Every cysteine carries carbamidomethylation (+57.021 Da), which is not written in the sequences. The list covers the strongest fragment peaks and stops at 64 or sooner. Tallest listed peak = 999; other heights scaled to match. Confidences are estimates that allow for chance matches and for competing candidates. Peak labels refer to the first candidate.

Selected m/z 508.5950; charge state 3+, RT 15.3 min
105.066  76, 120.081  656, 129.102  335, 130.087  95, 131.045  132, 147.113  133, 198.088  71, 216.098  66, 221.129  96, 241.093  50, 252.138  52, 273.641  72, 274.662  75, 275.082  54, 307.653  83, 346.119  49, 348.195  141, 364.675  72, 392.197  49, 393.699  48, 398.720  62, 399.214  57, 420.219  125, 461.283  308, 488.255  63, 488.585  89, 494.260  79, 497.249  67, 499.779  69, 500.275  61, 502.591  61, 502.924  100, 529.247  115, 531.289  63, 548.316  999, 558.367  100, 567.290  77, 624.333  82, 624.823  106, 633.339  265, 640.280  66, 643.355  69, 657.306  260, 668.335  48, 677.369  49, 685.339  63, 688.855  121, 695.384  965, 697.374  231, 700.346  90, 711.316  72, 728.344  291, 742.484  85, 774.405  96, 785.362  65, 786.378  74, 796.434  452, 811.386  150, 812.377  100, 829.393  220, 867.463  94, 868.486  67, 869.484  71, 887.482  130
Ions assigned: 147.113 [y1 +K], 461.283 [y4 +GRT], 548.316 [y5 +S], 274.662 [y5^2], 695.384 [y6 +F], 348.195 [y6^2], 796.434 [y7 +T], 398.720 [y7^2], 867.463 [y8 +A], 633.339 [y11^2 +NRQ], 697.374 [y12^2 +Q], 131.045 [b1 +[Carbamyl]-S], 529.247 [b4 +QNR], 657.306 [b5 +Q], 728.344 [b6 +A], 364.675 [b6^2], 829.393 [b7 +T], 129.102 [y1-H2O], 130.087 [y1-NH3], 531.289 [y5-NH3], 677.369 [y6-H2O], 624.333 [y11-H2O^2], 624.823 [y11-NH3^2], 688.855 [y12-NH3^2], 241.093 [b2-H2O], 640.280 [b5-NH3], 711.316 [b6-NH3], 811.386 [b7-H2O], 700.346 [a6], 502.591 [precursor-H2O^3], 502.924 [precursor-NH3^3], 120.081 [immonium F]
Proposed peptide: [Carbamyl]-SQNRQATFSGRTK (confident)
Mods: carbamylation on the N-terminus | Calculated monoisotopic mass: 1522.7601 Da | Bonds covered: 9 of 12 | Order taken from the database: N3-R4, G10-T12

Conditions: Source species: Homo sapiens. Sample conditions: strain: U2OS; treatment: untreated; time: 0 h; extract: His10-SUMO-2 conjugate purification (denaturing). Enzyme used for proteolysis: trypsin. Method used for fragmentation: HCD.